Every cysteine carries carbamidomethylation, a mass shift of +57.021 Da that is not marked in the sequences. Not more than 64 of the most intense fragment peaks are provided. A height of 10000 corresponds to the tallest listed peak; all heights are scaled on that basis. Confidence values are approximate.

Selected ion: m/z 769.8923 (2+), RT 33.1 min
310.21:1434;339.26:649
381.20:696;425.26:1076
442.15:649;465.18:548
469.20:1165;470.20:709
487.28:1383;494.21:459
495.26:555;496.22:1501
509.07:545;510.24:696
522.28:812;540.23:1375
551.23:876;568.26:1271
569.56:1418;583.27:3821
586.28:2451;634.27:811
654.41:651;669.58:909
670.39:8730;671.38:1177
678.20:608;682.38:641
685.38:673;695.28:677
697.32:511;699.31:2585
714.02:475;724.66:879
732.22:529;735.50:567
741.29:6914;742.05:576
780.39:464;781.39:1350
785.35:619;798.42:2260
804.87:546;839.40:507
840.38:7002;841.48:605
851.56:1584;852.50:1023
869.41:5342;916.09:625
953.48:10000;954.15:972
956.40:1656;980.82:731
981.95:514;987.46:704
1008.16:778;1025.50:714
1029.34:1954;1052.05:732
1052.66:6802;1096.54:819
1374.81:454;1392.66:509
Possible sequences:
1. [Formyl]-GSNSLVIVASSADYK, 35%
2. something else, 65%
Observed mass: 1537.770 Da
Interpreted peaks: 310.21 [y(2)], 425.26 [y(3)], 469.20 [b(5)-18], 487.28 [b(5)], 496.22 [y(4)], 568.26 [b(6)-18], 583.27 [y(5)], 586.28 [b(6)], 670.39 [y(6)], 671.38 [y(6) isotope], 682.38 [b(7)-17], 699.31 [b(7)], 741.29 [y(7)], 780.39 [b(8)-18], 781.39 [b(8)-17], 798.42 [b(8)], 840.38 [y(8)], 851.56 [b(9)-18], 852.50 [b(9)-18 isotope], 869.41 [b(9)], 953.48 [y(9)], 956.40 [b(10)], 1025.50 [b(11)-18], 1052.66 [y(10)], 1096.54 [b(12)-18], 1392.66 [b(14)]

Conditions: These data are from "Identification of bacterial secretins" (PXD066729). Sample details: organism: Myxococcus xanthus; strain: DK1622; material: cell envelope. The protein sample was treated with trypsin for digestion. Data were collected with CID fragmentation on LTQ Orbitrap Elite. Low-resolution MS/MS; allow 0.5 m/z on fragment masses.